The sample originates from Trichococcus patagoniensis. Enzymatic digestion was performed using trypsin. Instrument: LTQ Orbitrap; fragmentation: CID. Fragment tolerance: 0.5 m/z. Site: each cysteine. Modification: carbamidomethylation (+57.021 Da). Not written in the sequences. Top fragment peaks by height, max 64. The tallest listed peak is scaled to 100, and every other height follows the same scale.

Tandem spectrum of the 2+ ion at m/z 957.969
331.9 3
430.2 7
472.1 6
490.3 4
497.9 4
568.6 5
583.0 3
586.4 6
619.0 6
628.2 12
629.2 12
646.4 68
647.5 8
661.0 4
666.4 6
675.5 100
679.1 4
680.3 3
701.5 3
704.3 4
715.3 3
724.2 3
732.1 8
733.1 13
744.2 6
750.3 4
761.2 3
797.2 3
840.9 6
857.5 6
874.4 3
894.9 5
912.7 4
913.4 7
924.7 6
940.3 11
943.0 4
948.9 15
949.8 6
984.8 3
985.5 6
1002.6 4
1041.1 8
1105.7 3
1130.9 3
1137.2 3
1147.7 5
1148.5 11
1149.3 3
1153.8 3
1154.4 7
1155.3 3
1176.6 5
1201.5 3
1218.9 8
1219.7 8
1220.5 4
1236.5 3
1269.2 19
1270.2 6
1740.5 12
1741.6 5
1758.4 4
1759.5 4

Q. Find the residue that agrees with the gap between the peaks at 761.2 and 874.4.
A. Subtraction gives 113.2, which matches the residue mass of leucine or isoleucine (L/I) (113.1).

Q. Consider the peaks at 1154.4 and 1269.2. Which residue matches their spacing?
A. Observed difference: 114.8. Matching residue: aspartate (D). Residue mass: 115.0.

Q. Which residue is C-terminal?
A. Residue: arginine (R).

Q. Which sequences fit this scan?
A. AYSEDIAYQIDSEVRR
Posterior probability: 99%
Competing matches: none

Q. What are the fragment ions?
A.
- y3, 430.2
- y5, 646.4
- y6, 761.2
- y7, 874.4
- y10, 1236.5
- y11^2+, 675.5
- y14^2+, 840.9
- b6, 679.1
- b7, 750.3
- b8, 913.4
- b10, 1154.4
- b11, 1269.2
- b15, 1740.5
- y5-18, 628.2
- y5-17, 629.2
- y6-17, 744.2
- y9-17, 1148.5
- y10-17, 1219.7
- b6-18, 661.0
- b7-18, 732.1
- y12^2+ or b7-17, 733.1
- p-18^2+, 948.9
- y5 isotope, 647.5
- b10 isotope, 1155.3
- y10-17 isotope, 1220.5
- b11 isotope, 1270.2
- b15 isotope, 1741.6

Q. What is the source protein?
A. ATP-dependent zinc metalloprotease FtsH (ftsH, A0A2T5IPB1), residues 572 to 587.

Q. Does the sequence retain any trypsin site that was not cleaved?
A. No cut occurred after R15, so the count is 1.

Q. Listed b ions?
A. b6, b7, b8, b10, b11 and b15.

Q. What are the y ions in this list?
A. y3, y5, y6, y7, y10, y11 and y14.